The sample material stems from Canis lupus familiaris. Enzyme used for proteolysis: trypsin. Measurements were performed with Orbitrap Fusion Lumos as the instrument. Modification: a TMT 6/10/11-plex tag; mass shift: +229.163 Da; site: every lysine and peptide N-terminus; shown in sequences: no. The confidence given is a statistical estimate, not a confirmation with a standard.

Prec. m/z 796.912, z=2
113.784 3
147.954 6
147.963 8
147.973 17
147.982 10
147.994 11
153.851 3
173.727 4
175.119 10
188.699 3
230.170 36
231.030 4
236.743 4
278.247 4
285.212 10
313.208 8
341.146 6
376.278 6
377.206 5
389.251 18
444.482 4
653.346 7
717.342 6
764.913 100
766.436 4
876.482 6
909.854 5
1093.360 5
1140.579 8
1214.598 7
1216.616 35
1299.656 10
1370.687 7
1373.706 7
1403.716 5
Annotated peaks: y1 +R 175.119; y3 +TI 389.251; y8 876.482; y11 +PNE 1216.616; b1 +M[+15.9949] 377.206; b4 +PNE 717.342; b4-CH4SO 653.346; b9-CH4SO 1140.579; parent-CH4SO++ 764.913; int PNE 341.146; tag ion 230.170
Peptide: M[+15.9949]PNEITSADTIR, highly likely, 90%
Modifications: oxidation on M1 | Calculated mass: 1591.8079 Da | Intensity explained: 60% | Bond coverage: 4 of 11 | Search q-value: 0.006 | Organism: Canis lupus | Precursor neutral mass: 1591.809 Da | Order not shown by the fragments: P2-E4, I5-D9, T10-I11